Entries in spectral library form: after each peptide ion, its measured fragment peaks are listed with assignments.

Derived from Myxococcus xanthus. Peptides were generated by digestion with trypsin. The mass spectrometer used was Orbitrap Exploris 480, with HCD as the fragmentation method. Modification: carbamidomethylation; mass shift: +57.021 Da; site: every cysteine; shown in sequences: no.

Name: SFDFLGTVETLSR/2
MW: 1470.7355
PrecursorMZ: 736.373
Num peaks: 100
254.150 39
261.161 52 FL internal
262.119 111
262.152 35 y2
263.101 98 FD internal
272.172 26
303.171 26
310.158 32
312.156 28
318.184 43 FLG internal
329.185 34
350.135 527 b3
350.189 32
357.174 28
369.198 28
379.210 150
381.190 94
409.190 36
418.199 38
463.223 37
469.210 115 a4
476.283 66 y4
479.190 38 b4-H2O
496.287 31
497.199 102 b4
581.287 36
582.294 39 a5
592.273 30 b5-H2O
595.284 38
605.330 127 y5
610.294 48 b5
643.321 48
668.319 45
685.348 89
704.392 166 y6
705.387 32
714.339 35
723.338 79
727.372 28 p-H2O²⁺
727.877 37 p-H2O²⁺ isotope
744.897 32
745.385 38
750.380 32
750.901 87
777.344 44
777.673 33
778.012 33
787.380 33
795.371 109
795.697 28
796.391 53
799.353 82
805.440 166 y7
816.382 71
820.438 29
836.424 34
844.457 78 y8-H2O
844.903 31
845.430 53 y8-NH3
862.464 999 y8
865.421 35
865.933 43
867.456 33
873.445 26
887.462 26
898.425 30
902.417 31
902.923 50
904.435 37
907.462 64
917.418 166
918.433 65
937.467 38
938.444 38
957.531 49 y9-H2O
966.946 34
975.551 365 y9
982.534 64
986.457 26
994.964 62
995.452 80
1008.509 79
1030.506 105
1052.484 47
1053.001 32
1053.488 78
1101.539 97
1109.985 68
1110.482 160
1110.965 77
1122.613 116 y10
1144.614 33
1145.588 80
1166.008 36
1170.565 26
1188.580 121
1211.528 27
1219.633 27 y11-H2O
1237.646 186 y11
1282.652 37
Est. probability: 99%

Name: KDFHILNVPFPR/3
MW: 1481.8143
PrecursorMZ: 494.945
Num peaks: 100
255.145 160 y2-NH3
258.651 123 y4²⁺
261.160 38
262.118 41
272.173 235 y2
273.162 73
300.170 154
307.143 40
308.167 42
311.171 79 NVP internal
312.166 47 b5-H2O²⁺
315.147 72
322.163 108
326.146 70
328.225 41
329.186 147
330.182 70
332.124 45
341.219 35 ILN internal
344.155 144
346.210 42
356.196 77
364.709 64
369.203 38 b6-NH3²⁺
377.716 63 b6²⁺
400.161 49 DFH internal
411.198 90
412.223 59
413.256 111
416.194 182
416.258 40
419.240 69 y3
420.229 49
426.220 117 b7-NH3²⁺
427.242 131
428.233 100
434.736 202 b7²⁺
439.230 88
440.217 52
457.241 178
470.270 41
474.273 41
476.768 66
485.286 173
511.228 43 b4-NH3
512.236 50
512.331 99
513.219 71
514.303 63
516.293 999 y4
524.286 54 b9-NH3²⁺
525.307 51
528.255 238 b4
529.268 172
530.232 227
540.325 382
570.320 63
572.315 427
577.258 51
581.278 37
597.325 36 b10-H2O²⁺
598.312 62
608.288 59
609.269 39
615.332 175
616.342 46
624.335 41
625.307 200
625.432 41
626.294 241
627.313 70
641.342 147 b5
643.319 711
653.407 285
685.400 213
694.365 52
710.406 37
711.386 87
721.368 92
722.361 76
728.401 89
729.406 220 y6
738.393 239
739.380 361
743.410 40
754.432 75 b6
756.403 367
772.486 72
777.449 75
800.477 251
825.475 35 y7-NH3
832.463 334
840.440 39
842.492 77 y7
851.460 88
852.444 92
853.486 68
857.453 36
868.464 119 b7
869.485 105
Est. probability: 99%

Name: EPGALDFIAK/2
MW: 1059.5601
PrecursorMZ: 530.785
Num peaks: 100
263.102 72
266.113 48 b3-H2O
270.107 74
276.081 88
285.642 118
286.145 127
292.128 48
296.125 114
299.642 106
300.142 120
301.187 111
309.156 442
314.135 544
319.198 999
330.166 188
331.234 130 y3
335.158 67
335.662 93
337.150 429 b4-H2O
339.167 73
341.144 143
346.150 68
353.709 43 y6²⁺
357.176 186 GALD internal
360.156 43
367.162 296
376.188 149 LDF internal
385.171 517
403.182 157
416.213 61
429.234 44
434.225 245
447.223 44 ALDF internal
450.237 88 b5-H2O
464.746 50
465.253 90
466.265 133 y9²⁺
470.247 61
478.304 156 y4
479.301 61
483.267 96
495.261 70
504.241 42
513.267 570
523.281 43
534.282 51
535.260 66
543.358 62
544.361 74
545.773 64
550.767 58
553.307 50
553.645 42
565.263 83 b6-H2O
585.993 63
588.794 58
589.301 230
593.329 441 y5
594.312 303
645.844 51
647.370 106
648.365 42
676.363 42
687.410 45
688.386 54
696.366 176
702.407 68
706.414 611 y6
715.403 73
715.862 79
716.414 116
717.407 66
724.906 43
727.412 48
744.392 53
760.926 61
762.399 143
763.385 85
777.452 61 y7
786.475 59
817.442 136 y8-NH3
818.442 139 y8-NH3 isotope
830.445 44
831.439 70
834.468 452 y8
845.422 42
850.538 55
882.450 98
909.453 55
915.462 53
916.460 77
927.479 45
928.497 135
929.496 177
953.490 156
963.469 63
964.498 76
965.509 116
1061.565 170
1062.565 424
Est. probability: 99%